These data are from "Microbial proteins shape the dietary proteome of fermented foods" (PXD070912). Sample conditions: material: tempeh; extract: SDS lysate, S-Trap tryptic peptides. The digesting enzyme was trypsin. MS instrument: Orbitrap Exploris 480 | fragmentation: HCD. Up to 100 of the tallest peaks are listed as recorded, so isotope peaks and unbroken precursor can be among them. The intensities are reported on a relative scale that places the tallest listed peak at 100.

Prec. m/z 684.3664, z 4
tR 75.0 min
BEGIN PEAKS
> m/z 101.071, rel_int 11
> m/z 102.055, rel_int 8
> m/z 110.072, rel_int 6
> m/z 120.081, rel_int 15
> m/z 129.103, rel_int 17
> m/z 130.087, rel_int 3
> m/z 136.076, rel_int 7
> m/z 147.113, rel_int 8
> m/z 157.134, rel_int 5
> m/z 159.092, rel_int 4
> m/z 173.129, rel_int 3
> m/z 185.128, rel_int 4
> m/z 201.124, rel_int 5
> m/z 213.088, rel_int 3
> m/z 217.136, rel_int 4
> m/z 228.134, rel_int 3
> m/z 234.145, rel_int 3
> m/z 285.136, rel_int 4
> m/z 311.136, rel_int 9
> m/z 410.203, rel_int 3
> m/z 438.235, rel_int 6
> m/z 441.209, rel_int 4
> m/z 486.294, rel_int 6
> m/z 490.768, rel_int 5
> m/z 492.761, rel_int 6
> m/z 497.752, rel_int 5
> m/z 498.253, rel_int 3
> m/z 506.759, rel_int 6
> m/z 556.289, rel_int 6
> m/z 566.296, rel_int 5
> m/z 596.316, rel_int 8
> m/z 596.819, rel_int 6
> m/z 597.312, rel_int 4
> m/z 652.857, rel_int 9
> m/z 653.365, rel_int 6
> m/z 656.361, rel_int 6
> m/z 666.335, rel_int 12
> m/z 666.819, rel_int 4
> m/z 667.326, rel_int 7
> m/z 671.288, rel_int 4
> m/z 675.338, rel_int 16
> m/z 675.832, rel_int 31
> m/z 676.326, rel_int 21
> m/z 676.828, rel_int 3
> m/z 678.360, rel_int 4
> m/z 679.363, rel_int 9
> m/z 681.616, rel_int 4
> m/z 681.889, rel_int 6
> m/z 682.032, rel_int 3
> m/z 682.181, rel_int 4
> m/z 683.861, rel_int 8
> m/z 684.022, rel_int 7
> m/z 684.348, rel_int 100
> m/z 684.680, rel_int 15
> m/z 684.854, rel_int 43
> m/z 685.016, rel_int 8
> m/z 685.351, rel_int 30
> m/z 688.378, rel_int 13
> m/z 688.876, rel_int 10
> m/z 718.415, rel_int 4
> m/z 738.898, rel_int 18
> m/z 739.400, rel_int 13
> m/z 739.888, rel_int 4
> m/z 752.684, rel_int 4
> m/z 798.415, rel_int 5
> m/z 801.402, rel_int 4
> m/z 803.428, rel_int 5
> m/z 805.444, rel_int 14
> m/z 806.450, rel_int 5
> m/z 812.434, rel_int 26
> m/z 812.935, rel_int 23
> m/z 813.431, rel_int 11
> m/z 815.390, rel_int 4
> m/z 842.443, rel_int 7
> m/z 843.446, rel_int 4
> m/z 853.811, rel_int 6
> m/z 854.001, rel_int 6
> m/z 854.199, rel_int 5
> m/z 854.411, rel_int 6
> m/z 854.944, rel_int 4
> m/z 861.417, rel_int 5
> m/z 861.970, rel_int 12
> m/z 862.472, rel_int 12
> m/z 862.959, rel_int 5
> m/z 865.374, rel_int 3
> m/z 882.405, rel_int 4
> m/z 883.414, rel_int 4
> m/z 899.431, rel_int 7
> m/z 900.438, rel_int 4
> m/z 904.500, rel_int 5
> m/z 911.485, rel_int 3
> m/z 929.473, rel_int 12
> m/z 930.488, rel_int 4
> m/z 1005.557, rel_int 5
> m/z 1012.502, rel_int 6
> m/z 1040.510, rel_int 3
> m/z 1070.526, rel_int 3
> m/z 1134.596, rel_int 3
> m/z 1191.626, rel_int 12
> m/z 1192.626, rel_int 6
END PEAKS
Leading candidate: NPQKEGTGSIVFTAIGETVSSAGEKVK
Assignment confidence: 99%
Calculated mass: 2733.4185 Da | Bonds covered: 13 of 26 | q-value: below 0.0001 | Neutral mass: 2733.436 Da | Stretches of unproven order: N1-S9, S21-V26
Peak annotations:
* 101.071 = Imm-Q
* 102.055 = Imm-E
* 120.081 = Imm-F
* 129.103 = y1-18
* 130.087 = y1-17
* 147.113 = y1
* 441.209 = b9-18^2
* 486.294 = y4-17
* 497.752 = b10-18^2
* 498.253 = b10-18^2 M+1
* 506.759 = b10^2
* 556.289 = b11^2
* 596.316 = y12^2
* 596.819 = y12^2 M+1
* 652.857 = y13^2
* 679.363 = y14-18^2
* 688.378 = y14^2
* 688.876 = y14^2 M+1
* 718.415 = y7
* 738.898 = y15^2
* 739.400 = y15^2 M+1
* 803.428 = y16-18^2
* 805.444 = y8
* 806.450 = y8 M+1
* 812.434 = y16^2
* 812.935 = y16^2 M+1
* 813.431 = y16^2 M+2
* 861.970 = y17^2
* 862.472 = y17^2 M+1
* 882.405 = b9-17
* 883.414 = b9-17 M+1
* 899.431 = b9
* 900.438 = b9 M+1
* 904.500 = y9
* 1005.557 = y10
* 1012.502 = b10
* 1134.596 = y11
* 1191.626 = y12
* 1192.626 = y12 M+1